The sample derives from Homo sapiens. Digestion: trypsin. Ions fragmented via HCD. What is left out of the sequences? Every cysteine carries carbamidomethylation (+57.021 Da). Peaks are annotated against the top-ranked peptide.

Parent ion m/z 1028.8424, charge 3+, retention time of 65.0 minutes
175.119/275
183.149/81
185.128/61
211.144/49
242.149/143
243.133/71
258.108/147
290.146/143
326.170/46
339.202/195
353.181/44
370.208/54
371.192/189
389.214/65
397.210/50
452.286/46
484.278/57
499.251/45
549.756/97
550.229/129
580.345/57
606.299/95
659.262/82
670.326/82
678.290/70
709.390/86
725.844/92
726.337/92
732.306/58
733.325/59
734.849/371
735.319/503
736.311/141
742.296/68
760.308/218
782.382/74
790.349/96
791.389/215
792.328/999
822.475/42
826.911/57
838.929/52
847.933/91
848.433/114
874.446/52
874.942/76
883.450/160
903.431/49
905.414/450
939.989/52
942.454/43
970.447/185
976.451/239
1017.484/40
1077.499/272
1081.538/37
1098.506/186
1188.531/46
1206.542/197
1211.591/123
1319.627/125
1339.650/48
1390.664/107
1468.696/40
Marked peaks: 175.119 (y1) | 183.149 (PI-CO internal) | 185.128 (LA internal) | 211.144 (PI internal) | 242.149 (IQ internal) | 243.133 (EL internal) | 258.108 (QE internal) | 290.146 (y2) | 339.202 (PIQ internal) | 353.181 (LQE-H2O internal) | 370.208 (QLQ internal) | 371.192 (LQE internal) | 389.214 (y3) | 452.286 (PIQL internal) | 484.278 (LQEL internal) | 499.251 (QLQE internal) | 549.756 (b9 2+) | 580.345 (PIQLQ internal) | 606.299 (b10 2+) | 659.262 (b5) | 670.326 (b11 2+) | 678.290 (y5) | 709.390 (PIQLQE internal) | 725.844 (b12-H2O 2+) | 726.337 (b12-NH3 2+) | 734.849 (b12 2+) | 742.296 (b6-H2O) | 760.308 (b6) | 782.382 (b13-H2O 2+) | 791.389 (b13 2+) | 792.328 (y7) | 838.929 (b14-H2O 2+) | 847.933 (b14 2+) | 848.433 (b14 2+ isotope) | 874.446 (b15-H2O 2+) | 874.942 (b15-NH3 2+) | 883.450 (b15 2+) | 905.414 (y8) | 939.989 (b16 2+) | 942.454 (a8) | 970.447 (b8) | 976.451 (y9) | 1077.499 (y10) | 1098.506 (b9) | 1188.531 (y11-H2O) | 1206.542 (y11) | 1211.591 (b10) | 1319.627 (y12) | 1339.650 (b11) | 1390.664 (y13) | 1468.696 (b12)
Peptide: EEREDTPIQLQELLALETALGGQ[+0.9840]CVDR
Assignment confidence: 0.99
Error: -0.9 ppm | Intensity explained: 84% | Bond coverage: 19 of 26 | Organism: Homo sapiens | Neutral mass: 3083.505 Da